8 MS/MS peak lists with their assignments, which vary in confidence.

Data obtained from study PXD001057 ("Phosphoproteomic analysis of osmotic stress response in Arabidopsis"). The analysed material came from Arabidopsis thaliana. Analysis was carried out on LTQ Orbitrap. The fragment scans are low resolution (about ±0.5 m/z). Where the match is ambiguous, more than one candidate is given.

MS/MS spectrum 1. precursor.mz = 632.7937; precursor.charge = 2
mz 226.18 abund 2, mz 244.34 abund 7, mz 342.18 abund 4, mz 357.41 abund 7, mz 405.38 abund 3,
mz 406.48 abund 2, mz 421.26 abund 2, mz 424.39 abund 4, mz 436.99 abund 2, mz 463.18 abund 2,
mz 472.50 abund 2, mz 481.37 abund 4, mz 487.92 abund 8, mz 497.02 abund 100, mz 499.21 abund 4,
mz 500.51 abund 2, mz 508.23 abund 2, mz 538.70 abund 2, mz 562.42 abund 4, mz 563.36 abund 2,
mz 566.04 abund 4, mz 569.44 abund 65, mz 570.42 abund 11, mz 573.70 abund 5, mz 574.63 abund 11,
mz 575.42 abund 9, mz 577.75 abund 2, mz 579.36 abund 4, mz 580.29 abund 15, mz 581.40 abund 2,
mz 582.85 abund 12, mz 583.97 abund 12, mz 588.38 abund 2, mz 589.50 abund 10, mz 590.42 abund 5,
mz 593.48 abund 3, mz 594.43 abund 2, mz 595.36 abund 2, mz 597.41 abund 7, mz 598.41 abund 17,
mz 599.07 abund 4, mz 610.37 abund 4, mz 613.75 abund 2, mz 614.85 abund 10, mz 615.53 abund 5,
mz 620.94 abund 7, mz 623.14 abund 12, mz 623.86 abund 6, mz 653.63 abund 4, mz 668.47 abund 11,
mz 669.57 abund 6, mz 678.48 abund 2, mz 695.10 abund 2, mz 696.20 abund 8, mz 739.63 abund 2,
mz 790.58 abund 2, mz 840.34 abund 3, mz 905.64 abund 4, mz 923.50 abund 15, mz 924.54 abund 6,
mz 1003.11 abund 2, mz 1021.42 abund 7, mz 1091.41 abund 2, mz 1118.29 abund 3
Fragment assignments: 357.41 [y3 +LPK], 472.50 [y4 +D], 569.44 [y5 +P], 668.47 [y6 +V], 739.63 [y7 +A], 589.50 [y11(2+)], 342.18 [b3 +SSS(ph)], 597.41 [b6 +PSA], 696.20 [b7 +V], 1021.42 [b10 +PDL], 226.18 [y2-H2O], 905.64 [y9-H2O], 497.02 [y10-H3PO4(2+)], 421.26 [b4-H2O], 508.23 [b5-H2O], 499.21 [b6-H3PO4], 579.36 [b6-H2O], 598.41 [b7-H3PO4], 678.48 [b7-H2O], 580.29 [y11-H2O(2+) or b6-NH3], 923.50 [y9 or b10-H3PO4], 583.97 [precursor-H3PO4(2+)], 570.42 [y5 iso1], 669.57 [y6 iso1]
Best match: SSS(ph)PSAVPDLPK
Confidence: highly likely
Alternatives: SS(ph)SPSAVPDLPK, less likely
The doubt is over which residue is modified.
Modifications: phosphorylation on S3
Calculated mass: 1263.5748 Da
Explained intensity: 65%
Bonds covered: 8 of 11

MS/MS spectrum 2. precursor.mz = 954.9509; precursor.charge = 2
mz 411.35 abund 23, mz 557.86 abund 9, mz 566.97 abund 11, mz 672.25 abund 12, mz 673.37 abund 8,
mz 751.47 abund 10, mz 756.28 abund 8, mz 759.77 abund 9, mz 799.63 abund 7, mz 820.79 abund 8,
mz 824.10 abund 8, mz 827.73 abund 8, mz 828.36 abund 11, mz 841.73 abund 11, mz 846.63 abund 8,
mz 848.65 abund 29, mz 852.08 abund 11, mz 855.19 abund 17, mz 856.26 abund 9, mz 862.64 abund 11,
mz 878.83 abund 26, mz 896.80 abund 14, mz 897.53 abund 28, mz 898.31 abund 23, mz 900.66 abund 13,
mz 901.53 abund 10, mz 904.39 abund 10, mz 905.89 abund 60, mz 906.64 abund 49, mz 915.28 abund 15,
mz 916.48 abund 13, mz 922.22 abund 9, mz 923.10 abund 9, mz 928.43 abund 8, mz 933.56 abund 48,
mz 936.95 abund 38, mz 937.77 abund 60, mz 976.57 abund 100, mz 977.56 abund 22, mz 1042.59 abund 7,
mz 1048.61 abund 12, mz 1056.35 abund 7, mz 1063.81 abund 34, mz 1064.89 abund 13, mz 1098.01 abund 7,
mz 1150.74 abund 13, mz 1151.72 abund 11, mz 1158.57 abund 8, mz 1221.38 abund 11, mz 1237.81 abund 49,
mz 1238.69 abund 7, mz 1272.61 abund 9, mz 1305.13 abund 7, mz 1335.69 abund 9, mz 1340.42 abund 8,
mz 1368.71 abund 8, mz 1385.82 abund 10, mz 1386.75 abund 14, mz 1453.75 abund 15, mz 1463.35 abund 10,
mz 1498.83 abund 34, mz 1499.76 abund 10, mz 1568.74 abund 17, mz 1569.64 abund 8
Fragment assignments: 411.35 [y3 +S(ph)PK], 751.47 [y6 +NII], 976.57 [y8 +PQ], 1063.81 [y9 +S], 1150.74 [y10 +S], 1237.81 [y11 +S], 1453.75 [y13 +TD], 1568.74 [y14 +D], 841.73 [y15(2+) +I], 672.25 [b6], 846.63 [b8 +SS], 933.56 [b9 +S], 1158.57 [b11 +PQ], 1272.61 [b12 +N], 1385.82 [b13 +I], 1498.83 [b14 +I], 878.83 [y8-H3PO4], 1335.69 [y12-NH3], 828.36 [b8-H2O], 1368.71 [b13-NH3], 905.89 [precursor-H3PO4(2+)], 977.56 [y8 iso1], 1064.89 [y9 iso1], 1151.72 [y10 iso1], 1238.69 [y11 iso1], 1499.76 [b14 iso1], 1569.64 [y14 iso1]
Best match: LNIDTDSSSPQNIIS(ph)PK
Confidence: almost certain
Alternatives: n/a
Modifications: phosphorylation on S15
Calculated mass: 1907.8878 Da
Explained intensity: 52%
Bonds covered: 11 of 16

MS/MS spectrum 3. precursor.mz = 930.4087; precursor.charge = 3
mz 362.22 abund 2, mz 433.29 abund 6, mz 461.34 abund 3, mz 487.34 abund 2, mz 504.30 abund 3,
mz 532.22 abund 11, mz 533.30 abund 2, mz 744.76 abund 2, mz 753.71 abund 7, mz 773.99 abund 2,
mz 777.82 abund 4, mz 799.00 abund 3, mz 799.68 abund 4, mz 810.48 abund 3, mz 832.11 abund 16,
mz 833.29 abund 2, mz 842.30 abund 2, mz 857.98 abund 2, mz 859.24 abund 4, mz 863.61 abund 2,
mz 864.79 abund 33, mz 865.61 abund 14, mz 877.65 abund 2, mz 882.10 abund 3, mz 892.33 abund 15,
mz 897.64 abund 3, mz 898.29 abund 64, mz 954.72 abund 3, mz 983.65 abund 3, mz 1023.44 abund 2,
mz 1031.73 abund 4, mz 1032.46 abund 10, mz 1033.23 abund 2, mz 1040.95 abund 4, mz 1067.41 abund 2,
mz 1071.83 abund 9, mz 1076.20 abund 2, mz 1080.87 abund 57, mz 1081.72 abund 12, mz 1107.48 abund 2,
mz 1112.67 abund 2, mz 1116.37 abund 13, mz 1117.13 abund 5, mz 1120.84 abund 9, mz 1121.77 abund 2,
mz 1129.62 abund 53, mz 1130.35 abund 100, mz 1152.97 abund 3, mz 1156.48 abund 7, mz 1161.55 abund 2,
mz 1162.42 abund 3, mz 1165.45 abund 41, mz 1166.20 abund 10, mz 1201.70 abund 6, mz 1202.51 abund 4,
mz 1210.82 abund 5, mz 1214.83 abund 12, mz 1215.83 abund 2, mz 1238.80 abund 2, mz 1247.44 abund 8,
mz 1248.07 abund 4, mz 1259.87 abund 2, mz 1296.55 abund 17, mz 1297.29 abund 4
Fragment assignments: 1032.46 [y17(2+)], 1080.87 [y18(2+) +P], 1129.62 [y19(2+) +P], 1214.83 [y21(2+) +VA], 362.22 [b3 +VVY], 532.22 [b5 +VA], 983.65 [y17-H3PO4(2+)], 1071.83 [y18-H2O(2+)], 1116.37 [y20-H3PO4(2+)], 1247.44 [y22-H3PO4(2+)], 1210.82 [b22-H3PO4(2+)], 864.79 [y22(3+) or y23-H3PO4(3+)], 1120.84 [y19-H2O(2+) or y19-NH3(2+)], 1165.45 [y20(2+) or y21-H3PO4(2+)]
Best match: VVYVAPPRPPS(ph)PVREGSEEGS(ph)S(ph)PR
Confidence: about even
Alternatives: VVYVAPPRPPS(ph)PVREGS(ph)EEGSS(ph)PR, less likely; VVYVAPPRPPS(ph)PVREGS(ph)EEGS(ph)SPR, less likely
The doubt is over which residue is modified.
Protein match: Vesicle-associated protein 1-2 (PVA12, Q9SHC8)

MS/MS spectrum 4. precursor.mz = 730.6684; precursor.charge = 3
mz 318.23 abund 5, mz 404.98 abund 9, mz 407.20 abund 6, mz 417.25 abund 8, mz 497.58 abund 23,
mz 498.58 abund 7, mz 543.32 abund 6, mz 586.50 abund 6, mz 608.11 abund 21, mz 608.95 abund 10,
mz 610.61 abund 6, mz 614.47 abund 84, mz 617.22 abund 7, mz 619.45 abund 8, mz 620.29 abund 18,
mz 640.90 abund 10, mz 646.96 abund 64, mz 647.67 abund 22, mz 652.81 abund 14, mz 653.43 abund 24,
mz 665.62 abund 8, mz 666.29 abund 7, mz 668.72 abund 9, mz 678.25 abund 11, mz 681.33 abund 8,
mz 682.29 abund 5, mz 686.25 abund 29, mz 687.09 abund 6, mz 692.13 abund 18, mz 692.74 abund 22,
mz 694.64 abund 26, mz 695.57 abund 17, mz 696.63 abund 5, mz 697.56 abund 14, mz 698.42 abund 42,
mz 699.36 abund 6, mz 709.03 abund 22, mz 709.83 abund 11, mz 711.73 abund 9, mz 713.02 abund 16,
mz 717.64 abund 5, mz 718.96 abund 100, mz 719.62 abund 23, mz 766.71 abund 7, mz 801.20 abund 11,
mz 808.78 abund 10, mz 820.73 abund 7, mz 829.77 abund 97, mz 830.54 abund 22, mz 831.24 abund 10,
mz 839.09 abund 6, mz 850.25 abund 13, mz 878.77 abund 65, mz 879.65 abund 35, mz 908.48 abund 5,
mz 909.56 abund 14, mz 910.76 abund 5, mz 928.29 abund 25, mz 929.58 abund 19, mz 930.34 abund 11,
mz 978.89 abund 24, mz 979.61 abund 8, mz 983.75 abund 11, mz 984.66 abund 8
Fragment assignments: 404.98 [y7(2+)], 543.32 [y9(2+) +YN], 608.11 [y10(2+) +E], 665.62 [y11(2+) +D], 709.03 [y12(2+) +S], 766.71 [y13(2+) +D], 850.25 [y14(2+) +S(ph)], 878.77 [y15(2+) +G], 928.29 [y16(2+) +V], 978.89 [y17(2+) +T], 652.81 [y17(3+)], 692.13 [b12(2+)], 829.77 [y15-H3PO4(2+)], 929.58 [y17-H3PO4(2+)], 318.23 [b3-H2O], 417.25 [b4-H2O], 407.20 [a4], 698.42 [precursor-H3PO4(3+)]
Best match: FSTVGS(ph)DSDEYNPTLPKPR
Confidence: highly likely
Alternatives: FSTVGSDS(ph)DEYNPTLPKPR, less likely
The doubt is over which residue is modified.
Modifications: phosphorylation on S6
Calculated mass: 2188.9678 Da
Explained intensity: 34%
Bonds covered: 10 of 18
Protein match: D-3-phosphoglycerate dehydrogenase 2, chloroplastic (PGDH2, O04130)

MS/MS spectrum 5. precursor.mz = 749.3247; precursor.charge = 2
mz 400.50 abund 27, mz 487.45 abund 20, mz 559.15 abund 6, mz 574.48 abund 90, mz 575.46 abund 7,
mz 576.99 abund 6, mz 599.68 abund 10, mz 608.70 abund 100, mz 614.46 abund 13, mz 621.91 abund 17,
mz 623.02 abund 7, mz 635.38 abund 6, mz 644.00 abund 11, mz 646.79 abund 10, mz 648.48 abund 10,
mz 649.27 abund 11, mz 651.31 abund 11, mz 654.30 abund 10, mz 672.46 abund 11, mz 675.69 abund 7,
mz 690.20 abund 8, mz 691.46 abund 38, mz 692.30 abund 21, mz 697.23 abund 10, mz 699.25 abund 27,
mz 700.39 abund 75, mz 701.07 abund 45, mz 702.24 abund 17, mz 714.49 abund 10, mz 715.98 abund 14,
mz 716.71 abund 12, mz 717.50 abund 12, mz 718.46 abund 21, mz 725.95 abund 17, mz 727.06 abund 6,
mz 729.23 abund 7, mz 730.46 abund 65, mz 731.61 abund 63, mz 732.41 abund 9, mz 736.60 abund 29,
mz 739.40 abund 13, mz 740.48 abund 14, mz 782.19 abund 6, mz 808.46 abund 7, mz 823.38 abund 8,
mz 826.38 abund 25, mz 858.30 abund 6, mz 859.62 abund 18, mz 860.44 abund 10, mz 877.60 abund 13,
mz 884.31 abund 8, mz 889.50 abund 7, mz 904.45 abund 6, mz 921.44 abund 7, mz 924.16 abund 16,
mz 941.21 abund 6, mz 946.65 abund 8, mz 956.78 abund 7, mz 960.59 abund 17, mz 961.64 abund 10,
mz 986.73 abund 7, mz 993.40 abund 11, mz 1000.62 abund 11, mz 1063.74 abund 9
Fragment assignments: 400.50 [y4], 487.45 [y5 +S], 574.48 [y6 +S], 730.46 [y8 +GV], 859.62 [y9 +E], 960.59 [y10 +T], 608.70 [y12-H2O(2+)], 808.46 [b7-NH3], 1000.62 [b10-H3PO4], 700.39 [precursor-H3PO4(2+)], 575.46 [y6 iso1], 860.44 [y9 iso1], 961.64 [y10 iso1]
Best match: S(ph)PSWTEGVSSPAGR
Confidence: highly likely
Alternatives: SPS(ph)WTEGVSSPAGR, less likely
The doubt is over which residue is modified.
Modifications: phosphorylation on S1
Calculated mass: 1496.6297 Da
Explained intensity: 40%
Bonds covered: 6 of 13

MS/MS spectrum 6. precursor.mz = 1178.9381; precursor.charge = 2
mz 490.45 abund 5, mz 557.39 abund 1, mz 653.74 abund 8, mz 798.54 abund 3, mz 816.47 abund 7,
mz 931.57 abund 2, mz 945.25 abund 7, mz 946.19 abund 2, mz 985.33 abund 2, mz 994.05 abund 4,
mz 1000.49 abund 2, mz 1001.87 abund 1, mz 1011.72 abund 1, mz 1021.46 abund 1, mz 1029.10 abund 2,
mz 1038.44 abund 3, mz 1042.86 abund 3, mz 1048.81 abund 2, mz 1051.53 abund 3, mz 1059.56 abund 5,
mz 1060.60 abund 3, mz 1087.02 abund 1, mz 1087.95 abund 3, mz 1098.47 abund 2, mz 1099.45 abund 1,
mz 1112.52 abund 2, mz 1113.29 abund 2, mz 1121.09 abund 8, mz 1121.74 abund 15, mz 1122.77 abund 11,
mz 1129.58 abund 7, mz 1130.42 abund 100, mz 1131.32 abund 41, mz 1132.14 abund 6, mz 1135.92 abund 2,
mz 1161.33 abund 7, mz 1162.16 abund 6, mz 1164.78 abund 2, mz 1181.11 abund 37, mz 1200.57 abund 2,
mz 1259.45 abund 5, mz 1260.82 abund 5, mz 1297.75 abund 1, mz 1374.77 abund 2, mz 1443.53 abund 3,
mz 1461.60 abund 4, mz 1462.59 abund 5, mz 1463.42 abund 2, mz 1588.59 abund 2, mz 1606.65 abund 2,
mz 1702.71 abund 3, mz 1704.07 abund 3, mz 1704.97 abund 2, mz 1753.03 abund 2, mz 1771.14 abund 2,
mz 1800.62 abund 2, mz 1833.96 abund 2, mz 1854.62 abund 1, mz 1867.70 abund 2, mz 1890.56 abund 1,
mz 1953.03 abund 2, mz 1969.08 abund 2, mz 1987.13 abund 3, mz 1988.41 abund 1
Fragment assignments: 490.45 [y5], 816.47 [y7 +YY], 1059.56 [y9 +NE], 1259.45 [y11 +EA], 1374.77 [y12 +D], 1461.60 [y13 +S], 1800.62 [y16 +GS(ph)D], 994.05 [y18(2+) +GE], 1051.53 [y19(2+) +D], 1098.47 [b11], 1867.70 [b17], 1112.52 [y10-H2O], 1702.71 [y16-H3PO4], 1000.49 [b11-H3PO4], 1129.58 [b12-H3PO4], 1200.57 [b13-H3PO4], 1443.53 [b15-H3PO4], 1606.65 [b16-H3PO4], 1060.60 [y9 iso1], 1099.45 [b11 iso1]
Best match: SPADGEGS(ph)DSDEANEYYTGGQK
Confidence: highly likely
Alternatives: n/a
Modifications: phosphorylation on S8
Calculated mass: 2355.8652 Da
Explained intensity: 17%
Bonds covered: 9 of 21
Protein match: Plant UBX domain-containing protein 5 (PUX5, Q7Y175)

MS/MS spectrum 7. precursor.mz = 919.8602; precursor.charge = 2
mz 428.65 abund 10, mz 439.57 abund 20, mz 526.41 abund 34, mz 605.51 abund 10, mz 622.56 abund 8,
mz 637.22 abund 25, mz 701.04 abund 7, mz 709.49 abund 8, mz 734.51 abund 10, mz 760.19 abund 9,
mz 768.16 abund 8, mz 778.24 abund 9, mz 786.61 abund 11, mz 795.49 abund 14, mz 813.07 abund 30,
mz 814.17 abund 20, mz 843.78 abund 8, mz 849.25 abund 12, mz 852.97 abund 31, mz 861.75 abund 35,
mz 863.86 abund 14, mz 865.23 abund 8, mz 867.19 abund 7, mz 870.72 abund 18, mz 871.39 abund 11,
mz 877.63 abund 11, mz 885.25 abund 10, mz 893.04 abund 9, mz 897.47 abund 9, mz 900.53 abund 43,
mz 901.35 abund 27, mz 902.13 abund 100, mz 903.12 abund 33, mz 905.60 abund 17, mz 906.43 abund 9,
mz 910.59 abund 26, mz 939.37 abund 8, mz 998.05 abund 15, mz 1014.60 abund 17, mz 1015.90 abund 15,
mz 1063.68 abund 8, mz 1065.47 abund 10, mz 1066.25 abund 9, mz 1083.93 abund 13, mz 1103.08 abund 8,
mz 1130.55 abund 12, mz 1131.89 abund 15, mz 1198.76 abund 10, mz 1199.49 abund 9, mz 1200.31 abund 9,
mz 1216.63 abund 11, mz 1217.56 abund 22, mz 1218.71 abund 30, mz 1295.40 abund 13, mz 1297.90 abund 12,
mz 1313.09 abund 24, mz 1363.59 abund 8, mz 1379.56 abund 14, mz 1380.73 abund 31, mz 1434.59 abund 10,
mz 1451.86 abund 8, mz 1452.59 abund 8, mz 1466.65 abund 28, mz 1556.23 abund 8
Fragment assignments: 439.57 [y3 +S(ph)PR], 526.41 [y4 +S], 900.53 [y8], 1130.55 [y10 +DN(deam)], 1217.56 [y11 +S], 1380.73 [y12 +Y], 734.51 [y13(2+) +S], 778.24 [y14(2+) +S], 849.25 [y16(2+) +AA], 622.56 [b7], 709.49 [b8 +S], 939.37 [b10 +DN(deam)], 795.49 [y7-H2O], 1199.49 [y11-H2O], 1363.59 [y12-NH3], 1065.47 [b12-H2O], 901.35 [y8 iso1]
Best match: AAAASSYSDN(deam)SGTESS(ph)PR
Confidence: highly likely
Alternatives: AAAASSYSDN(deam)SGTES(ph)SPR, less likely
The doubt is over which residue is modified.
Modifications: deamidation on N10 and phosphorylation on S16
Calculated mass: 1837.7003 Da
Explained intensity: 27%
Bonds covered: 9 of 17
Protein match: Dynamin-2A (DRP2A, Q9SE83)

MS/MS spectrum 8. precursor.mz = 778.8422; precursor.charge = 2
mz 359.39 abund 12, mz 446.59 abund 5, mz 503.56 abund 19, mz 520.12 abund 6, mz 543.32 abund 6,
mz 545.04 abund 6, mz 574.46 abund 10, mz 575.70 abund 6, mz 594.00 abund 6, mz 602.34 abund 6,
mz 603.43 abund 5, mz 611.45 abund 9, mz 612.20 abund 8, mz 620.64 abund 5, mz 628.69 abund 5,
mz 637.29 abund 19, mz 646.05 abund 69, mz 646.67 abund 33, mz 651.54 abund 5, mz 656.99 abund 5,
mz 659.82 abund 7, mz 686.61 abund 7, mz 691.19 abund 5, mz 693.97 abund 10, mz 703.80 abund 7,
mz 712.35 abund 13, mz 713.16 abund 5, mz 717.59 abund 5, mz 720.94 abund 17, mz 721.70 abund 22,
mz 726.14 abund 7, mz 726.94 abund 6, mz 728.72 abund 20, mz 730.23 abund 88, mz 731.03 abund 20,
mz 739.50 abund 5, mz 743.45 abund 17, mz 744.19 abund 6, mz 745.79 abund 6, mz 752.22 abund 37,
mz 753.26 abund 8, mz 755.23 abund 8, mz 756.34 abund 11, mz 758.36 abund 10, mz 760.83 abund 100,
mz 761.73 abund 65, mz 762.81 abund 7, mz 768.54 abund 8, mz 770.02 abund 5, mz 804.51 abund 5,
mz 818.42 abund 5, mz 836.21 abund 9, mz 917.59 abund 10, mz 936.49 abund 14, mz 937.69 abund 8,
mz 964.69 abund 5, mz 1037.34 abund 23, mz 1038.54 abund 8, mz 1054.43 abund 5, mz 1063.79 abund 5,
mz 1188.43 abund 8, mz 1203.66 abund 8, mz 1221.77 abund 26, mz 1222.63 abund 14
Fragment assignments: 359.39 [y3 +SPR], 446.59 [y4 +S], 503.56 [y5 +G], 574.46 [y6 +A], 721.70 [y7 +F], 936.49 [y9 +TN], 1221.77 [y12 +PST], 611.45 [y12(2+)], 743.45 [y14(2+) +PS(ph)], 1054.43 [b10], 1203.66 [y12-H2O], 646.05 [y13-H3PO4(2+)], 730.23 [precursor-H3PO4(2+)], 770.02 [precursor-H2O(2+)], 937.69 [y9 iso1], 1222.63 [y12 iso1]
Best match: APS(ph)PSTTNFAGSSPR
Confidence: highly likely
Alternatives: APSPS(ph)TTNFAGSSPR, less likely
The doubt is over which residue is modified.
Modifications: phosphorylation on S3
Calculated mass: 1555.6668 Da
Explained intensity: 36%
Bonds covered: 8 of 14
Protein match: Root phototropism protein 3 (RPT3, Q9FMF5)